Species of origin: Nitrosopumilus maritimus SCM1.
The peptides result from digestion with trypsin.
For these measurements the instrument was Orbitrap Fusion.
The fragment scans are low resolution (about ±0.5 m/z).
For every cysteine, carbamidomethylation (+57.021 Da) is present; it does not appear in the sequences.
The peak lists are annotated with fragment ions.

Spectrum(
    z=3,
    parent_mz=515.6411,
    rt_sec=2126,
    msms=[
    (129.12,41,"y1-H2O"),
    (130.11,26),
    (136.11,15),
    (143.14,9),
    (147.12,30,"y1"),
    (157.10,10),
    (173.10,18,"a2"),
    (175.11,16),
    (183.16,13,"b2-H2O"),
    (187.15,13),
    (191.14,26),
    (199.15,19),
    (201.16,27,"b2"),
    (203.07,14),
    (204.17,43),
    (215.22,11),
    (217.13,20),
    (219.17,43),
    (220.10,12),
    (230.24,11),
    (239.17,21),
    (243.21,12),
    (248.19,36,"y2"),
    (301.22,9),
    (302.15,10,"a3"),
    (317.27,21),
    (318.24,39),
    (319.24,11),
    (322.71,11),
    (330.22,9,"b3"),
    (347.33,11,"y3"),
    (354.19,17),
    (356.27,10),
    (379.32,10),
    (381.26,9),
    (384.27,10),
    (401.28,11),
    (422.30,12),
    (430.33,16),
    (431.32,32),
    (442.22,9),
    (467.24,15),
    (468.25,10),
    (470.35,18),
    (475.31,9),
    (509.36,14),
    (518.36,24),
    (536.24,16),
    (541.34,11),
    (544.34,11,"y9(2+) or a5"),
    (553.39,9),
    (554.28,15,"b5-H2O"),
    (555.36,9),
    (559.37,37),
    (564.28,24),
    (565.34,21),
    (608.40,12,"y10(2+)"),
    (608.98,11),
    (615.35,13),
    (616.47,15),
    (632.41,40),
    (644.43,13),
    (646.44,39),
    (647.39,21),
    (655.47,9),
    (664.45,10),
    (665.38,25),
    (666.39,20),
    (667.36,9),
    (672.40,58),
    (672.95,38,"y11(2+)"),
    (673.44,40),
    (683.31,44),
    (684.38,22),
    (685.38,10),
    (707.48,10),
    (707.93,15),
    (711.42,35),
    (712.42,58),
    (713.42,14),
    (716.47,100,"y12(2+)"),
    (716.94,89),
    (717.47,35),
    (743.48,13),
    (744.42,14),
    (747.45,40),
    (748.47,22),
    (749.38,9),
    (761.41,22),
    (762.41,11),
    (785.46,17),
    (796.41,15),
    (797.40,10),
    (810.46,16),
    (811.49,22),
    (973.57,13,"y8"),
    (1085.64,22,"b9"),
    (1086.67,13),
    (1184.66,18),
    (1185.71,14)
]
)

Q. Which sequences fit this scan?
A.
* ISEELFRPILVTK (99%)

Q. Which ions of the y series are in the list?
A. y1, y2, y3, y8, y10, y11 and y12.